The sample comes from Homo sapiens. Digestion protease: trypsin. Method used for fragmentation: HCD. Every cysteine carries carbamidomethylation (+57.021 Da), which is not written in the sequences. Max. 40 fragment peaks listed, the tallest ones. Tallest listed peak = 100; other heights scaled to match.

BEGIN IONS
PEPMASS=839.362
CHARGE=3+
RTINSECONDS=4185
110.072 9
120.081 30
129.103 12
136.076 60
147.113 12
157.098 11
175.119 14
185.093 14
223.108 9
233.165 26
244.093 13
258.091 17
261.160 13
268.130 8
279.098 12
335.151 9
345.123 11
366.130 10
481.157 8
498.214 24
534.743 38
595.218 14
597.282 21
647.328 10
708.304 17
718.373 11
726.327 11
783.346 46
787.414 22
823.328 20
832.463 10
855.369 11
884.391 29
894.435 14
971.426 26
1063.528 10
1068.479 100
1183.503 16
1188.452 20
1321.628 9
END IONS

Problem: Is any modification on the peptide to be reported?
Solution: No, there is none to report.

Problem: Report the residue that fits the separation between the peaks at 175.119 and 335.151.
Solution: Measured gap 160.032 versus residue mass 160.031: a match to cysteine (C) with carbamidomethylation.

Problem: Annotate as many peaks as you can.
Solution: 120.081 [immonium F], 136.076 [immonium Y], 157.098 [internal PS-CO], 175.119 [y1], 185.093 [internal PS], 233.165 [a2], 258.091 [internal PC], 261.160 [b2], 279.098 [internal YD], 335.151 [y2], 345.123 [internal PCS], 366.130 [internal DSY], 481.157 [internal DSYD], 498.214 [y3], 534.743 [y9²⁺], 595.218 [internal PCSSY], 597.282 [y4], 708.304 [internal PCSSYI], 726.327 [y5], 783.346 [y6], 855.369 [b7], 884.391 [y7], 971.426 [y8], 1068.479 [y9], 1183.503 [y10]

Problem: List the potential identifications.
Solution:
1. FLPCSSYIDSYDPSTGEVYCR: confident, 99%

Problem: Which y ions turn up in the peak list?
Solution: y1, y2, y3, y4, y5, y6, y7, y8, y9 and y10.

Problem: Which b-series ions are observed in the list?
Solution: b2 and b7.

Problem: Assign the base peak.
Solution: At m/z 1068.479 the ion is y9, which denotes the last 9 residues (PSTGEVYCR), charge 1+.

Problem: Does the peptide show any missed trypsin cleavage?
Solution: Zero missed sites.